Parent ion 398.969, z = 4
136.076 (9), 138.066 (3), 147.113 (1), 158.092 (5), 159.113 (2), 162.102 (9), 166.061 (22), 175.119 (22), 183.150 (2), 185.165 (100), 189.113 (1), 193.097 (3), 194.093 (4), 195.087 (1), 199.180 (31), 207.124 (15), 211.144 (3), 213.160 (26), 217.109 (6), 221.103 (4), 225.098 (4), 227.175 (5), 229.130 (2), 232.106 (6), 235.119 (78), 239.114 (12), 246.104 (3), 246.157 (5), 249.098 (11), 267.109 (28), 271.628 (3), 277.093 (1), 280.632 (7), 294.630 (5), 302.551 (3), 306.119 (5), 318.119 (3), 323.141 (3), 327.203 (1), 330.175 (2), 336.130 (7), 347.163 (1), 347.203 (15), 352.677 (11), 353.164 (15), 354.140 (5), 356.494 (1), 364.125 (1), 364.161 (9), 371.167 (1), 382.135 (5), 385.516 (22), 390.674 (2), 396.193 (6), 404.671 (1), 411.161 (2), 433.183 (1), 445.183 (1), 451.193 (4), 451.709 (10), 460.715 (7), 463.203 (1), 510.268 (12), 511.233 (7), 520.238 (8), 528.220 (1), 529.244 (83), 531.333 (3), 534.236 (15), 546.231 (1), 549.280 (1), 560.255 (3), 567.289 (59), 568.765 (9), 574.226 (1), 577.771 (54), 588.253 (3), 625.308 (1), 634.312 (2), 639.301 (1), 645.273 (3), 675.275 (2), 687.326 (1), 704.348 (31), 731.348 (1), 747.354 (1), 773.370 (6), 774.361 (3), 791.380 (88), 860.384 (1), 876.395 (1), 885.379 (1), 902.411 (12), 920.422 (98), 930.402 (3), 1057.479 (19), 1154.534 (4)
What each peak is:
mz,ion
175.119,y1
246.157,y2
347.203,y3
510.268,y4
567.289,y5
704.348,y6
352.677,y6++
791.380,y7
396.193,y7++
920.422,y8
460.715,y8++
1057.479,y9
529.244,y9++
353.164,y9+++
1154.534,y10
577.771,y10++
385.516,y10+++
634.312,y11++
213.160,b2
158.092,y1-NH3
229.130,y2-NH3
330.175,y3-NH3
549.280,y5-H2O
687.326,y6-NH3
773.370,y7-H2O
902.411,y8-H2O
451.709,y8-H2O++
520.238,y9-H2O++
568.765,y10-H2O++
625.308,y11-H2O++
185.165,a2
183.150,int LP-CO
195.087,int HG
199.180,int IL-CO
207.124,int PH-CO
211.144,int LP
225.098,int SH
227.175,int IL
235.119,int PH
239.114,int HE-CO
249.098,int HE-H2O
267.109,int HE
336.130,int HES-H2O
354.140,int HES
364.161,int PHE
411.161,int ESHG
445.183,int SHGY
451.193,int PHES
588.253,int PHESH
645.273,int PHESHG
136.076,immonium Y
Possible identities:
#1 LVILPHESHGYTAR (confident)
Monoisotopic mass: 1591.8471 Da | Share of listed intensity explained: 86% | Bond coverage: 12 of 13 | Taxon: Cajanus cajan | Residues the ladder does not order: L1-V2

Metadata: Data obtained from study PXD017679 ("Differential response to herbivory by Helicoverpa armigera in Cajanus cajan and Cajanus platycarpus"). Organism(s): Cajanus cajan. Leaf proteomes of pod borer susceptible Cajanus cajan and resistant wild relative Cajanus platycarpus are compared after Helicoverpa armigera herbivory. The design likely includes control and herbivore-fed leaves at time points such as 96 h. The sample: material: leaf. The digest was prepared with trypsin. Mass spectrometer: Q Exactive HF.